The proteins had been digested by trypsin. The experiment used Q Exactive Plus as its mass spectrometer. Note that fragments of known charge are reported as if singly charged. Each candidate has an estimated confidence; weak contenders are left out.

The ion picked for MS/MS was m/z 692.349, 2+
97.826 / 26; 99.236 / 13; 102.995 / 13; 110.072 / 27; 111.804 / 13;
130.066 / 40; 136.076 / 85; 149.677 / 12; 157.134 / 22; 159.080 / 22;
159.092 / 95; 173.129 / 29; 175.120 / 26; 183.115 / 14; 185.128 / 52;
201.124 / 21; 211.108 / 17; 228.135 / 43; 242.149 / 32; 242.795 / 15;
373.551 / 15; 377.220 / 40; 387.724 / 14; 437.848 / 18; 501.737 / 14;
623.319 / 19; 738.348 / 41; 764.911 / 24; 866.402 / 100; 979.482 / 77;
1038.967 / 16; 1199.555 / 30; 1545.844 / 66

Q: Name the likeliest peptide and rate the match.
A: LAGYIQDAFETR
Chance of being right: 99%

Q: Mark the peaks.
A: y7 (866.402) | immonium Y (136.076) | b9 (979.482) | b2 (185.128) | y6 (738.348) | b3 (242.149) | y10 (1199.555) | y1 (175.120) | a2 (157.134) | y5 (623.319)

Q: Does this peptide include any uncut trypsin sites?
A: Count: 0.

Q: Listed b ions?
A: b2, b3 and b9.